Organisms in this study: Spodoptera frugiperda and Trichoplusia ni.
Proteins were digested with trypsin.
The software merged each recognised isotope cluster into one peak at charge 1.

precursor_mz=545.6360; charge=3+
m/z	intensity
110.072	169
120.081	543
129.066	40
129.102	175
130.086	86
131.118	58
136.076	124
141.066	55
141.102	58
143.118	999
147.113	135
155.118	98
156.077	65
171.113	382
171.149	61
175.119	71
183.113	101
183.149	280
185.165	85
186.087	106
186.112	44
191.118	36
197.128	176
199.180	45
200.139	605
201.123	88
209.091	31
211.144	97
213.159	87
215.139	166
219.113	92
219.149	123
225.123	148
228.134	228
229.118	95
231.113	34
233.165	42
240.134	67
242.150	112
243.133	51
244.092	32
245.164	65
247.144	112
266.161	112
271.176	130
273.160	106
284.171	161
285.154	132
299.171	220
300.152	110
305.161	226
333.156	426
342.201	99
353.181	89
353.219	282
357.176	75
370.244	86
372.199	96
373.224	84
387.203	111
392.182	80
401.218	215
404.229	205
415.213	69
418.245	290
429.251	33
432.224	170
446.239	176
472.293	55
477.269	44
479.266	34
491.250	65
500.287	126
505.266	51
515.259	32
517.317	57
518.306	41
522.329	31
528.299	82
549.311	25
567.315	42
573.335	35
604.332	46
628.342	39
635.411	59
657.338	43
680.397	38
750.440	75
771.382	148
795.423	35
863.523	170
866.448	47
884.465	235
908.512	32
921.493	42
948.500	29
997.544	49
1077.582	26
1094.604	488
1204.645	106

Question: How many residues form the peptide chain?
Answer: The peptide is 14 residues long.

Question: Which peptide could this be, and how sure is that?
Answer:
#1 AVELQPILNELMHK (confidence 0.99)

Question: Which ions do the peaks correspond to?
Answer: y1 (147.113), y2 (284.171), y3 (415.213), y4 (528.299), y5 (657.338), y6 (771.382), y7 (884.465), y8 (997.544), y9 (1094.604), b2 (171.113), b3 (300.152), y1-H2O (129.102), y1-NH3 (130.086), y2-H2O (266.161), y7-H2O (866.448), y9-NH3 (1077.582), y10-H2O (1204.645), a2 (143.118), internal VEL (342.201), internal LNE (357.176), internal PILNE (567.315), internal PILNEL (680.397), imm H (110.072)

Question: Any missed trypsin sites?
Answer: Missed cleavages: none.

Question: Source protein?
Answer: Glutathione synthetase (LOC118277326, A0A9R0DSG3, Spodoptera frugiperda), residues 68 to 81; number of other genes with the same peptide: 1.